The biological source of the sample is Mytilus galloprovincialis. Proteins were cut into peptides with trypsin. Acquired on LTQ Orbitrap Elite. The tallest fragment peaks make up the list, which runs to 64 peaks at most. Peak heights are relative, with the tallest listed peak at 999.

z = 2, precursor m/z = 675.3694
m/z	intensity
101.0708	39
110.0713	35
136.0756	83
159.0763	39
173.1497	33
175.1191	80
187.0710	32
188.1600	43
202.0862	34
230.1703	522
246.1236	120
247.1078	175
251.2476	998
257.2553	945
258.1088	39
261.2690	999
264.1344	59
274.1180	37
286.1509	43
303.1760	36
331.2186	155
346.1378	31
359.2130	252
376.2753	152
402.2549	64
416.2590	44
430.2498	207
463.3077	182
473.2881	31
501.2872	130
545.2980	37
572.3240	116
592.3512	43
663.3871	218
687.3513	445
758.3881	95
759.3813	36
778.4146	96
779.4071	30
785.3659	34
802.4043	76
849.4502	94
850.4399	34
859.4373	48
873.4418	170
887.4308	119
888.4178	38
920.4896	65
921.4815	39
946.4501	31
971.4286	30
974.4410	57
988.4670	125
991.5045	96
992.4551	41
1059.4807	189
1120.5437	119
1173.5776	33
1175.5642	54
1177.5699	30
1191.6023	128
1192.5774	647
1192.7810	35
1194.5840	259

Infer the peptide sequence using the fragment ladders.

The precursor sits at m/z 675.3694 with charge 2+, so the neutral mass is 1348.724 Da.

y ladder as read from the C-terminus, with water plus a proton (19.018) as the base:
y1 376.2753: +357.2575 = K(+229.16)
y2 463.3077: +87.0324 = S
y3 592.3512: +129.0435 = E
y4 663.3871: +71.0359 = A
y5 778.4146: +115.0275 = D
y6 849.4502: +71.0356 = A
y7 920.4896: +71.0394 = A
From the final y ion to the full peptide (MH+): 429.24 = possibly A + E, after taking off the terminal +229.16

The b ions, taken from the N-terminus, build up from a proton (1.007):
b1 359.2130: +358.2057 = E with the terminal +229.16
b2 430.2498: +71.0368 = A
b3 501.2872: +71.0374 = A
b4 572.3240: +71.0368 = A
b5 687.3513: +115.0273 = D
b6 758.3881: +71.0368 = A
b7 887.4308: +129.0427 = E
How far from the last b ion to MH+ minus water? 444.29 = possibly K(+229.16) + S

This spectrum was matched to (tmt)-EAAADAESK(tmt), which has a computed mass of 1348.724 Da.

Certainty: near certain, 99%
Peaks accounted for: cleaved tag (230.17), int. AAD (258.11), a1 (331.22), b1 (359.21), y1 (376.28), a2 (402.25), b2 (430.25), y2 (463.31), a3 (473.29), b3 (501.29), b4 (572.32), y3 (592.35), y4 (663.39), b5 (687.35), b6 (758.39), y5 (778.41), y6 (849.45), a7 (859.44), b7 (887.43), y7 (920.49)